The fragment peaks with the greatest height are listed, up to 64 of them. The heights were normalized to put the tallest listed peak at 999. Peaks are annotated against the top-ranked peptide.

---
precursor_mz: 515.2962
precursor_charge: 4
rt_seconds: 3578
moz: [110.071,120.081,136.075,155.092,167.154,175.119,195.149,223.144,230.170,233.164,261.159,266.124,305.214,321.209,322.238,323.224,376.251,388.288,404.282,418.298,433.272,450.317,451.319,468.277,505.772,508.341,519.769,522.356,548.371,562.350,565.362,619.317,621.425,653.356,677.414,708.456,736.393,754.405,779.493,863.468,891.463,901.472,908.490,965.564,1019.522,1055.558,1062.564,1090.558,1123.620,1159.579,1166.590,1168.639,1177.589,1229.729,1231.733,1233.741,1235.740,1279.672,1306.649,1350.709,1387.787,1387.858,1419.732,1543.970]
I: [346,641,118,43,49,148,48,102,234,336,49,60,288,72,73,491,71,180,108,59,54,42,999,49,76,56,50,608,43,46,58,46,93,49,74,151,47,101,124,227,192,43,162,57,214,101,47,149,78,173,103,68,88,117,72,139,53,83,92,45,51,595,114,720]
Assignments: [(451.32, "y1 +K(+304.21)"), (522.36, "y2 +A"), (621.43, "y3 +V"), (708.46, "y4 +S"), (779.49, "y5 +A"), (418.30, "b1 +(+304.21)-L"), (565.36, "b2 +F"), (1279.67, "b9"), (1350.71, "b10 +A"), (1419.73, "b11-H2O"), (110.07, "imm H"), (120.08, "imm F"), (305.21, "intact tag")]
Proposed sequence: (+304.21)-LFGGSFTHQASVAK(+304.21) 99%
Chemical formula: C82[13C]14H150N20[15N]4O25 | Monoisotopic mass: 2057.1555 Da | Matched intensity: 36% | Backbone bonds with an ion: 7 of 13 | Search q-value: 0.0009 | Order not shown by the fragments: G3-Q9

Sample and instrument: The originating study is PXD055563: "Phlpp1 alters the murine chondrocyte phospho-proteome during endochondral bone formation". Sampled organism(s): Mus musculus. Conditions of this sample: material: chondrocytes; extract: total protein (unenriched); fraction: 12. Proteins were digested with trypsin. What were the spectra measured on? Orbitrap Fusion Lumos.